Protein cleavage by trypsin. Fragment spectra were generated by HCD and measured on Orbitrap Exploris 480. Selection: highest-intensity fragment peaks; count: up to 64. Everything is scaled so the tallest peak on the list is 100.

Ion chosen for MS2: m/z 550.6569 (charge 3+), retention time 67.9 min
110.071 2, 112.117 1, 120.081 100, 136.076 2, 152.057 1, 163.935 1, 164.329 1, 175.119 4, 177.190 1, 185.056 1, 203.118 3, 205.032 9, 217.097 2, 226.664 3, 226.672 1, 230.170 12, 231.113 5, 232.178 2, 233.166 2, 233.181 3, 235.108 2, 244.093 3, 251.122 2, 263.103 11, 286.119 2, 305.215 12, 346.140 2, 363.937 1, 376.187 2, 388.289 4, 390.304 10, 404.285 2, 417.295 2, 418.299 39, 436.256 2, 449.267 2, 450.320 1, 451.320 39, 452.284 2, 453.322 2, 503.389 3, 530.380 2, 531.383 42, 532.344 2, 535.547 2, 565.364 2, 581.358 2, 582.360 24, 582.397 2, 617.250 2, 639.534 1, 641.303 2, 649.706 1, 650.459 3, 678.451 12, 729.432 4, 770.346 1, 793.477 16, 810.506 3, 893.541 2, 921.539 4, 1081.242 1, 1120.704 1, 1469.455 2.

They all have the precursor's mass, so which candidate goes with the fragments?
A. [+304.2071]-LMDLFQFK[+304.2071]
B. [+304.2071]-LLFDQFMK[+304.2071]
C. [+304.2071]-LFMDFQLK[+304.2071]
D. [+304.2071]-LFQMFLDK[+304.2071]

Option B.

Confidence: very strong, 99%
Assignments: 120.08 F immonium | 235.11 internal FD-CO | 244.09 internal DQ | 263.10 internal FD | 305.22 whole tag | 376.19 internal LFD | 390.30 a1 | 418.30 b1 | 451.32 y1 | 503.39 a2 | 531.38 b2 | 582.36 y2 | 650.46 a3 | 678.45 b3 | 729.43 y3 | 793.48 b4 | 893.54 a5 | 921.54 b5